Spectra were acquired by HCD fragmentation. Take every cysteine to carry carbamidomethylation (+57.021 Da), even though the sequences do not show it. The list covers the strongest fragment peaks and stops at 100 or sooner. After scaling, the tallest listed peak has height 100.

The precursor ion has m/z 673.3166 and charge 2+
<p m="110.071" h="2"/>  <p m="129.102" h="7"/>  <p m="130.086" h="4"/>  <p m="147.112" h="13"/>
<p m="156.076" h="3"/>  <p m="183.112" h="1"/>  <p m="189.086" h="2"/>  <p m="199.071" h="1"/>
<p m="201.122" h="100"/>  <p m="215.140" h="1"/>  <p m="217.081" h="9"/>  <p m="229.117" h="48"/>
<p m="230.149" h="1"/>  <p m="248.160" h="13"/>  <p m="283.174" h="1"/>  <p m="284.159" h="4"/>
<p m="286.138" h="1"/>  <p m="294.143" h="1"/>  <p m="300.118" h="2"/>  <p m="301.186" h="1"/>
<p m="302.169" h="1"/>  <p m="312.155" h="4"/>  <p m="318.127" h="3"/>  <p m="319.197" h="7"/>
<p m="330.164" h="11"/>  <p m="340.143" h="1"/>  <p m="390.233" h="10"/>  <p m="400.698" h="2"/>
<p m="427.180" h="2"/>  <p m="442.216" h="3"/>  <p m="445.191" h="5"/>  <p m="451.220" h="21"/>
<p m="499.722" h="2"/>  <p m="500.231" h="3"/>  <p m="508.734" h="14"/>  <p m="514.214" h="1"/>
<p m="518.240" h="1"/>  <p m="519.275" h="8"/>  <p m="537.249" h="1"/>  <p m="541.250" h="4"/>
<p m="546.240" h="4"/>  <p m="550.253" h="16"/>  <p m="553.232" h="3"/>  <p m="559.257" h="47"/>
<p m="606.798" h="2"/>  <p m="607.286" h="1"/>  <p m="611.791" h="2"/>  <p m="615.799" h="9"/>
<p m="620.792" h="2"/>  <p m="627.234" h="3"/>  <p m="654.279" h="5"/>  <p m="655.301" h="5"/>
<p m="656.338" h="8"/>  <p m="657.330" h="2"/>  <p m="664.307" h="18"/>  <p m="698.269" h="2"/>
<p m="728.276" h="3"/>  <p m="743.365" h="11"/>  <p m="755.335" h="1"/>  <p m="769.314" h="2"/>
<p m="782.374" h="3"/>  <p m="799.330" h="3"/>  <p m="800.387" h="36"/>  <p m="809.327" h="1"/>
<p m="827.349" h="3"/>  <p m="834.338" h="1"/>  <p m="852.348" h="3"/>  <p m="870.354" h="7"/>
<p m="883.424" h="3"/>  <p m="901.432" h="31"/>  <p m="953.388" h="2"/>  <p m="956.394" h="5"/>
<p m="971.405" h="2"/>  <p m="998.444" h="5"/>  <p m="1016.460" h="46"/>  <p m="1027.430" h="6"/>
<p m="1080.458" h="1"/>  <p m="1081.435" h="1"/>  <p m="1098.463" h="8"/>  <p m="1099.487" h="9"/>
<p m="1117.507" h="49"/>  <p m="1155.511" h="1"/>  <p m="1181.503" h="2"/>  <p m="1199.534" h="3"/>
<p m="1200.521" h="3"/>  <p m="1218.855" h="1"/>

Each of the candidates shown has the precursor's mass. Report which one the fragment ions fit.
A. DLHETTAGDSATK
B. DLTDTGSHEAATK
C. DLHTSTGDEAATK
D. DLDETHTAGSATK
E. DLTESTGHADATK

Candidate B. How many b and y ions match? 11 for A, 25 for B, 16 for C, 11 for D and 17 for E.

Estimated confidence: secure
Peak annotations:
147.112 → y1
248.160 → y2
319.197 → y3
390.233 → y4
519.275 → y5
656.338 → y6
743.365 → y7
800.387 → y8
400.698 → y8(2+)
901.432 → y9
451.220 → y9(2+)
1016.460 → y10
508.734 → y10(2+)
1117.507 → y11
559.257 → y11(2+)
615.799 → y12(2+)
229.117 → b2
330.164 → b3
445.191 → b4
546.240 → b5
827.349 → b8
956.394 → b9
1027.430 → b10
514.214 → b10(2+)
1098.463 → b11
129.102 → y1-H2O
130.086 → y1-NH3
230.149 → y2-H2O
301.186 → y3-H2O
782.374 → y8-H2O
883.424 → y9-H2O
442.216 → y9-H2O(2+)
998.444 → y10-H2O
1099.487 → y11-H2O
550.253 → y11-H2O(2+)
606.798 → y12-H2O(2+)
607.286 → y12-NH3(2+)
312.155 → b3-H2O
427.180 → b4-H2O
1080.458 → b11-H2O
1181.503 → b12-H2O
201.122 → a2
302.169 → a3
518.240 → a5
664.307 → prec-H2O(2+)
189.086 → int. TD-CO
199.071 → int. TD-H2O
215.140 → int. LT
217.081 → int. TD
300.118 → int. TDT-H2O
318.127 → int. TDT
110.071 → immonium H